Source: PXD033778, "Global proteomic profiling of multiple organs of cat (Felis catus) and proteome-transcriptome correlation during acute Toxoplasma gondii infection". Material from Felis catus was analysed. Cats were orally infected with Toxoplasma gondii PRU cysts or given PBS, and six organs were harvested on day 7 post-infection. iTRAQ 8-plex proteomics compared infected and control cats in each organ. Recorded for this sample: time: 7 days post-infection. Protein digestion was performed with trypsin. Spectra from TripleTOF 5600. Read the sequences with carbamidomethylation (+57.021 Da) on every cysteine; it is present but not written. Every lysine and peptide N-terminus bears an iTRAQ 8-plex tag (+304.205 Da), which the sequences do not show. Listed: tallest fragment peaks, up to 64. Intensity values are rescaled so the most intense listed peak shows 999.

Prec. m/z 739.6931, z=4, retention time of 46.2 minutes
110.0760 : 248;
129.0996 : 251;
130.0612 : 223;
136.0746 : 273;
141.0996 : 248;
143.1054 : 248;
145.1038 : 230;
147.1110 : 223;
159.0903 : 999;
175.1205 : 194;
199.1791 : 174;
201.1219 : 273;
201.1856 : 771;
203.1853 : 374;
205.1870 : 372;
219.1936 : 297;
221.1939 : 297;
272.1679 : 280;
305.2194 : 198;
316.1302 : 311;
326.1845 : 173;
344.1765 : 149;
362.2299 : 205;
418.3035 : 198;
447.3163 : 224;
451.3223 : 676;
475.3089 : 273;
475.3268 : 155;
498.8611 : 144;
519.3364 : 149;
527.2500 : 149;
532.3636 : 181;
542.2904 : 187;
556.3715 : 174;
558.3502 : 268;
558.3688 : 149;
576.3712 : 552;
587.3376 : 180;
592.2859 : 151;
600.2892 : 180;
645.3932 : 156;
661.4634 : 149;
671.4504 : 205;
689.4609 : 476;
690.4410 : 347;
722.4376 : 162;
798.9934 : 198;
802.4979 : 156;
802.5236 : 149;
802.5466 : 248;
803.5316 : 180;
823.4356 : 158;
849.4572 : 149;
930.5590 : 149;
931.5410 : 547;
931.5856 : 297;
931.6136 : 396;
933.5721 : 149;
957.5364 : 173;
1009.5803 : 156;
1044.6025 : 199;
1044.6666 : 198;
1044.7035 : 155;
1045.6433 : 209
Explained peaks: [(451.3223, "y1"), (498.8611, "y3 2+"), (556.3715, "y4 2+"), (798.9934, "y9 2+"), (362.2299, "b1"), (475.3268, "b2"), (576.3712, "b3"), (689.4609, "b4"), (802.5236, "b5"), (931.5856, "b6"), (1044.6666, "b7"), (558.3502, "b3-H2O"), (671.4504, "b4-H2O"), (661.4634, "a4"), (159.0903, "immonium W")]
Suggested sequence: GLTLIELWEGLTVDDIKK
Confidence in the match: near certain, 99%
Molecular formula: C115[13C]21H227N30[15N]3O38; Monoisotopic mass: 2954.7460 Da; Share of listed intensity explained: 30%; Bonds covered: 11 of 17; Source protein: Succinyl-CoA:3-ketoacid-coenzyme A transferase (OXCT1, A0ABI7Z1F6); Residues: 483-500; Species: Felis catus; Order not fixed by the main ion series: W8-E9, G10-D14, I16-K17